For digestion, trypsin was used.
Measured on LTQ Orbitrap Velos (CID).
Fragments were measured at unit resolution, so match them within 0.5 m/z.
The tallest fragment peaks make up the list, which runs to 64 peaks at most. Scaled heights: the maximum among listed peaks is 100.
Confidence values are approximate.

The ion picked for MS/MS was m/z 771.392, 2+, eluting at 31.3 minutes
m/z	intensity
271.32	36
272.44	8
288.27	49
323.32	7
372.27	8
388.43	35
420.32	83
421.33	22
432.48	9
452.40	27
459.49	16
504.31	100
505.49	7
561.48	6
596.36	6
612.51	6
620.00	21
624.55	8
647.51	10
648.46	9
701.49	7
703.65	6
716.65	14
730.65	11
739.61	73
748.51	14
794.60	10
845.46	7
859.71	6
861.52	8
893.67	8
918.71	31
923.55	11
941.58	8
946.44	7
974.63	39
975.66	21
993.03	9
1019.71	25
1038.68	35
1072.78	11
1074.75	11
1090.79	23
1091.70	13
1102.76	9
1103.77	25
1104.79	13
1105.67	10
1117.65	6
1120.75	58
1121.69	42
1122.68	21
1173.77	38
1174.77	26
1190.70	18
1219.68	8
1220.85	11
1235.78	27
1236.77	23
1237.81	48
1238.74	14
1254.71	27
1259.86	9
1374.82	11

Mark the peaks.
| m/z | ion |
|---|---|
| 271.32 | y2-NH3 |
| 288.27 | y2 |
| 452.40 | b1 |
| 504.31 | y4 |
| 596.36 | a3 |
| 624.55 | b3 |
| 748.51 | y6 |
| 794.60 | b5 |
| 861.52 | y7 |
| 918.71 | y8 |
| 923.55 | b6 |
| 1019.71 | y9 |
| 1038.68 | b7 |
| 1090.79 | y10 |
| 1091.70 | y10 iso1 |
| 1254.71 | b9 |

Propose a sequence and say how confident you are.
[+304.2054]-M[+15.9949]ATGIEDSELR (firm, 99%)

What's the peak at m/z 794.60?
m/z 794.60 is assigned as b5, that is, the first 5 residues (MATGI), charge 1+.

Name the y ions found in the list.
y2, y4, y6, y7, y8, y9 and y10.

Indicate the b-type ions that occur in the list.
b1, b3, b5, b6, b7 and b9.